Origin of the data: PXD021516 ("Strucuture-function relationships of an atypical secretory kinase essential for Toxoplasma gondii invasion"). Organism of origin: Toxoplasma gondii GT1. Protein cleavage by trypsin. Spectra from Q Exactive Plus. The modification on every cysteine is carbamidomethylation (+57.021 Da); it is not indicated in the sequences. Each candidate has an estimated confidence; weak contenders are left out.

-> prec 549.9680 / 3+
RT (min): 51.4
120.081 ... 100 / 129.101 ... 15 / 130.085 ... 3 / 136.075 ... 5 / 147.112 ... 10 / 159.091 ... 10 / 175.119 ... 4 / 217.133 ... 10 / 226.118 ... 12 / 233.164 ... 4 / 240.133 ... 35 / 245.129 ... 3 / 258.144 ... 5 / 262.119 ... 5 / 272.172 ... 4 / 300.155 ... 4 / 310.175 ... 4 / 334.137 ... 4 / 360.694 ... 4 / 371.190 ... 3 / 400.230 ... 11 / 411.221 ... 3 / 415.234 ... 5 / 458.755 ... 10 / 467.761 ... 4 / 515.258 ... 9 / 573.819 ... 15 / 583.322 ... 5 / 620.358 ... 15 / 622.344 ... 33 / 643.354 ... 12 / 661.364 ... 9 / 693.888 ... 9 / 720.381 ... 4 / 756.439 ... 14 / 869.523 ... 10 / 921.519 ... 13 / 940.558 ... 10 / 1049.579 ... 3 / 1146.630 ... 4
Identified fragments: Imm-F at 120.081 | y11 2+ at 620.358 | y6 at 756.439 | internal-QP at 226.118 | y5 at 643.354 | y3 at 400.230 | y8 at 940.558 | y7 at 869.523 | y4 at 515.258 | y12 2+ at 693.888 | b3 at 262.119 | y1 at 175.119 | internal-GEL at 300.155 | internal-FGE at 334.137 | y2 at 272.172 | internal-GELA at 371.190
Plausible peptides: {"GGFFGELALLKDQPR": "confident, 99%"}
Modifications: none
Error: +2.5 ppm
Backbone bonds with an ion: 10 of 14
From protein: cAMP-dependent protein kinase regulatory subunit (TGGT1_242070, A0A125YLM5)
Position in protein: 317-331
Protein's organism: Toxoplasma gondii
Precursor neutral mass: 1646.882 Da
Residues whose order the peaks leave open: G1-F3, G5-L7
Probably mixed in: GSLFPPQFIHLTYK/3 at m/z 549.97, with y1 at 147.112 | b3 at 258.144 | y2 at 310.175 | y3 at 411.221 | y5 at 661.364 | y7 at 921.519 | y8 at 1049.579 | y9 at 1146.630